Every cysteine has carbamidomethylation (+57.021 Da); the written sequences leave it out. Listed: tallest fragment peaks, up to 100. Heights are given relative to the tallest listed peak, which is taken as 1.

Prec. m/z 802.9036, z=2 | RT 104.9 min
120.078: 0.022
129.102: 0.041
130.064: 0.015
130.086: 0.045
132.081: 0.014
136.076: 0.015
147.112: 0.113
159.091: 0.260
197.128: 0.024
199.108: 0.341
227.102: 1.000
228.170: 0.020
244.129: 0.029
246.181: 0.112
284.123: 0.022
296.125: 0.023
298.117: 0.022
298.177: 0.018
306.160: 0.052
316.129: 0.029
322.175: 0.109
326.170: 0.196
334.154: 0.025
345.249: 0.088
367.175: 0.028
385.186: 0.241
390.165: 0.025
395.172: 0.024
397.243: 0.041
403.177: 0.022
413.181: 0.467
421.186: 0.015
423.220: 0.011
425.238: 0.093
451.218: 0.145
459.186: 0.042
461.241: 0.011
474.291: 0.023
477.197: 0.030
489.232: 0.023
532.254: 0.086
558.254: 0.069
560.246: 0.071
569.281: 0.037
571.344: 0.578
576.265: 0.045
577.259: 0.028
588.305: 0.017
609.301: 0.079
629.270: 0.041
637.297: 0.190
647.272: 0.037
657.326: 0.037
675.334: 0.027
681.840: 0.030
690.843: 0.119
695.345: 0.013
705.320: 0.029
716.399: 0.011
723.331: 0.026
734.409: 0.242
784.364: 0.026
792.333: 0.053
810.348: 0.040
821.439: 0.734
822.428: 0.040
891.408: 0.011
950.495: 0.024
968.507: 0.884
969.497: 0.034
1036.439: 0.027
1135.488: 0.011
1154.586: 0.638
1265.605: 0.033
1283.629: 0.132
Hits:
1. (pyro)-EIPEWFSYPEVVK | 0.75
Precursor neutral mass: 1603.793 Da
Peak annotations: y1 at 147.112; y2 at 246.181; y3 at 345.249; y4 at 474.291; y5 at 571.344; y6 at 734.409; y7 at 821.439; y8 at 968.507; y9 at 1154.586; y10 at 1283.629; y11²⁺ at 690.843; b3 at 322.175; b4 at 451.218; b5 at 637.297; b6 at 784.364; y1-H2O at 129.102; y1-NH3 at 130.086; y2-H2O at 228.170; y6-H2O at 716.399; y8-H2O at 950.495; y9-NH3²⁺ at 569.281; y11-H2O²⁺ at 681.840; a2 at 197.128; a4 at 423.220; a5 at 609.301; internal-PE-CO at 199.108; internal-PE at 227.102; internal-EW-H2O at 298.117; internal-WF-CO at 306.160; internal-EW at 316.129; internal-PEV at 326.170; internal-WF at 334.154; internal-YPE at 390.165; internal-PEW-H2O at 395.172; internal-WFS-H2O at 403.177; internal-PEW at 413.181; internal-WFS at 421.186; internal-PEVV at 425.238; internal-SYPE at 477.197; internal-YPEV at 489.232; internal-PEWF at 560.246; internal-PEWFSY at 810.348; Y immonium at 136.076; W immonium at 159.091

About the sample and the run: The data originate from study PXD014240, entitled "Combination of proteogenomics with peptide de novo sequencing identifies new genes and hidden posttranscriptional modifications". Species: Sordaria macrospora. Sample details: strain: R19027 (wild type); genotype: wild type; genome: PRJNA391581; material: mycelium; time: 7 days; medium: BMM liquid medium; method: trypsin digestion, pH 8. The peptides result from digestion with trypsin.